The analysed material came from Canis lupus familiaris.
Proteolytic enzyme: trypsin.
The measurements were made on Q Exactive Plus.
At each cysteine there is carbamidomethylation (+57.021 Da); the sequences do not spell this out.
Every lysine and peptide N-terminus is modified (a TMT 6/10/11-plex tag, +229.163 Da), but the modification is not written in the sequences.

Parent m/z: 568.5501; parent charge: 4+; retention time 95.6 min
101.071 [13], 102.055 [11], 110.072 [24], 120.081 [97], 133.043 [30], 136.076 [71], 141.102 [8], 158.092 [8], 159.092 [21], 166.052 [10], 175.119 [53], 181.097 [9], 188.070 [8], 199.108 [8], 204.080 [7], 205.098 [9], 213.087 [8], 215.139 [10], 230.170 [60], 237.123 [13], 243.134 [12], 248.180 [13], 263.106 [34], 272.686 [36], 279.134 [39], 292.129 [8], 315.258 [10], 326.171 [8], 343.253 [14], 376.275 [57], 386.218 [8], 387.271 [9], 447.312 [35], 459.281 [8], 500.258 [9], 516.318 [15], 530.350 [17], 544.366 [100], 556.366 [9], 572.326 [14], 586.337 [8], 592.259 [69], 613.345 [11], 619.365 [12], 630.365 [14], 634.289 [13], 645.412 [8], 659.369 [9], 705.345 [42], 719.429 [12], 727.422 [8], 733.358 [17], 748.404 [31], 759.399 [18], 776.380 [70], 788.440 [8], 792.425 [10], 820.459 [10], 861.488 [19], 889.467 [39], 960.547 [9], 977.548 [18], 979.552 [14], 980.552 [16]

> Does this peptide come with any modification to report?
None.

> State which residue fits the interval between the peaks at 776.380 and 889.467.
That is a gap of 113.087, so it matches leucine or isoleucine (L/I) (residue mass 113.084).

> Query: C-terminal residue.
Residue: lysine (K).

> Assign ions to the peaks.
544.366: y3, 136.076: imm. Y, 776.380: b5, 592.259: b3, 230.170: cleaved tag, 376.275: y1, 705.345: b4, 889.467: b6, 272.686: y3²⁺, 447.312: y2, 748.404: y11²⁺, 133.043: imm. C(cam), 102.055: imm. E, 645.412: y4

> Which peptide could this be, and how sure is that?
SCDLALLETYCATPAK 99%

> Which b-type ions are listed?
b3, b4, b5 and b6.